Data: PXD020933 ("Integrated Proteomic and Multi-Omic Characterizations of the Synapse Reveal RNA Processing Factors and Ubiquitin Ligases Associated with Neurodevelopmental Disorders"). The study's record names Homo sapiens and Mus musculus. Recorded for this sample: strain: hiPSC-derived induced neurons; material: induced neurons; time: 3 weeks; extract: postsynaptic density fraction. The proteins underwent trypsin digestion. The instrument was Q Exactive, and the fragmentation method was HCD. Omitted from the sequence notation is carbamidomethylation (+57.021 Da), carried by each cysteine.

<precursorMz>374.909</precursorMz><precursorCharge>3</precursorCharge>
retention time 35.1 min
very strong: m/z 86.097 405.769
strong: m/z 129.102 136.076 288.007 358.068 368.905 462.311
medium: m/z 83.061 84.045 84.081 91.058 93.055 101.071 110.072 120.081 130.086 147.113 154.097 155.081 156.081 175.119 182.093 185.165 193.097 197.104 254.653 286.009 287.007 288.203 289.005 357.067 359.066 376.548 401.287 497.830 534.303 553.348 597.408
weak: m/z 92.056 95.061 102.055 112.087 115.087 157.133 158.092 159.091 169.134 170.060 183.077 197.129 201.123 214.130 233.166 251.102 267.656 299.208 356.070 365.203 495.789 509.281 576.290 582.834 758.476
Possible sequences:
1. QALGRPVLLR (very strong)
Formula: C50H91N17O12 | Bonds covered: 7 of 9 | Residues whose order the peaks leave open: G4-R5, P6-V7
Assigned peaks: [(84.045, "immonium Q-NH3"), (86.097, "immonium L/I"), (101.071, "a(1)"), (112.087, "immonium R-NH3"), (158.092, "y(1)-NH3"), (169.134, "internal PV-CO"), (175.119, "y(1)"), (182.093, "b(2)-H2O"), (183.077, "b(2)-NH3"), (197.129, "internal PV"), (214.130, "internal GR"), (254.653, "b(5)-H2O(2+)"), (288.203, "y(2)"), (299.208, "y(5)(2+)"), (368.905, "prec-H2O(3+)"), (401.287, "y(3)"), (405.769, "y(7)(2+)"), (462.311, "y(8)(2+)"), (497.830, "y(9)(2+)"), (509.281, "b(5)-NH3"), (597.408, "y(5)")]